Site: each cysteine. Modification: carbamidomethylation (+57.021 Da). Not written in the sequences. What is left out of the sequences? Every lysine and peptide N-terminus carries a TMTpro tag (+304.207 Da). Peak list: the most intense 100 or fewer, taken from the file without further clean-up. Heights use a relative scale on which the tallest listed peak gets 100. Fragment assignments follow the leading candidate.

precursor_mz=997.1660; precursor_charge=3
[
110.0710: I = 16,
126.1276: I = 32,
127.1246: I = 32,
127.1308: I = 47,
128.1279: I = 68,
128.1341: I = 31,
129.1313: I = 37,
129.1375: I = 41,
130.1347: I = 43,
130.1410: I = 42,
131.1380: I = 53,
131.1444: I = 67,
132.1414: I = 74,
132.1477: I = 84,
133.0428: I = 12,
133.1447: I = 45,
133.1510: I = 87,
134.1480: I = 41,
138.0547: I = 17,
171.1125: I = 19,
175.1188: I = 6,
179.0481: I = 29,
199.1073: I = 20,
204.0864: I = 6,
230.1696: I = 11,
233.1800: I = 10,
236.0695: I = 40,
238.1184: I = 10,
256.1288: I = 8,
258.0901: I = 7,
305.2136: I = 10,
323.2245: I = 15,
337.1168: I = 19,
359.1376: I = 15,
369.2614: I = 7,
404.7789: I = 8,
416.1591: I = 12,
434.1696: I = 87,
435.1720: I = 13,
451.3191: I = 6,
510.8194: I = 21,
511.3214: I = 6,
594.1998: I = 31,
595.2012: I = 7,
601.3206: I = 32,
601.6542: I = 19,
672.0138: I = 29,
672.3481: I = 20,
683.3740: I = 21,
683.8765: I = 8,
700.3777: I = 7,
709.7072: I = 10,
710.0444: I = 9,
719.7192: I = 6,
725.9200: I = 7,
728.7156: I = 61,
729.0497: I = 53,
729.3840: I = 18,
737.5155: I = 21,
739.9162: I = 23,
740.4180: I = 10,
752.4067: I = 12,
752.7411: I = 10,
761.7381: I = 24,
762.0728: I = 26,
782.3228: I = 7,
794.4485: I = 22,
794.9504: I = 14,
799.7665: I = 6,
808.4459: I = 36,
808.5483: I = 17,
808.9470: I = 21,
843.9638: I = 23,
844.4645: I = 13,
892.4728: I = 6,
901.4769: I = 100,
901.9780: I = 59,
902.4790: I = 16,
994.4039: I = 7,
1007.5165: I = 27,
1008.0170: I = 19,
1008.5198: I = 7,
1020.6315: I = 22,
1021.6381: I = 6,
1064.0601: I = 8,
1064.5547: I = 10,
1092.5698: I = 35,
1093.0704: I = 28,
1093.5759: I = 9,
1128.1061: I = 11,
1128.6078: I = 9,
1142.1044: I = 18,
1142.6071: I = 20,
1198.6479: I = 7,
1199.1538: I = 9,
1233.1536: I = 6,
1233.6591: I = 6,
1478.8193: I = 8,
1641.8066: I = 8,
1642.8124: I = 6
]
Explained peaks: 179.0481 [y1 +C]; 236.0695 [y2 +G]; 337.1168 [y3 +T]; 434.1696 [y4 +P]; 594.1998 [y5 +C]; 737.5155 [b1 +K]; 369.2614 [b1++]; 808.5483 [b2 +A]; 404.7789 [b2++]; 1020.6315 [b4 +PD]; 510.8194 [b4++]; 683.3740 [b8++]; 1478.8193 [b9 +L]; 739.9162 [b9++]; 808.4459 [b10++ +H]; 843.9638 [b11++ +A]; 901.4769 [b12++ +D]; 1007.5165 [b14++ +PD]; 1064.0601 [b15++ +L]; 1092.5698 [b16++ +G]; 1142.1044 [b17++ +V]; 1198.6479 [b18++ +L]; 416.1591 [y4-H2O]; 892.4728 [b12-H2O++]; 171.1125 [int(LG)]; 199.1073 [int(PT)]; 238.1184 [int(PTG-H2O)]; 256.1288 [int(PTG)]; 258.0901 [int(CP)]; 359.1376 [int(CPT)]; 110.0710 [imm H]; 133.0428 [imm C(cam)]; 305.2136 [intact tag]; 126.1276 [reporter ion]; 127.1246 [reporter ion]; 127.1308 [reporter ion]; 128.1279 [reporter ion]; 128.1341 [reporter ion]; 129.1313 [reporter ion]; 129.1375 [reporter ion]; 130.1347 [reporter ion]; 130.1410 [reporter ion]; 131.1380 [reporter ion]; 131.1444 [reporter ion]; 132.1414 [reporter ion]; 132.1477 [reporter ion]; 133.1447 [reporter ion]; 133.1510 [reporter ion]; 134.1480 [reporter ion]; 435.1720 [y4 isotope]; 511.3214 [b4++ isotope]; 595.2012 [y5 isotope]; 683.8765 [b8++ isotope]; 740.4180 [b9++ isotope]; 808.9470 [b10++ isotope]; 844.4645 [b11++ isotope]; 901.9780 [b12++ isotope]; 902.4790 [b12++ 2nd isotope]; 1008.0170 [b14++ isotope]; 1008.5198 [b14++ 2nd isotope]; 1021.6381 [b4 isotope]; 1064.5547 [b15++ isotope]; 1093.0704 [b16++ isotope]; 1093.5759 [b16++ 2nd isotope]; 1142.6071 [b17++ isotope]; 1199.1538 [b18++ isotope]
Top candidate: KAPDAGGCLHADPDLGVLCPTGC - high, 99%
Theoretical neutral mass: 2988.4753 Da; Backbone bonds with an ion: 17 of 22; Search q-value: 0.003

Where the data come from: In terms of species, the sample is from Homo sapiens. Proteins were digested with trypsin. Spectra were acquired by HCD fragmentation; the instrument was Orbitrap Exploris 480.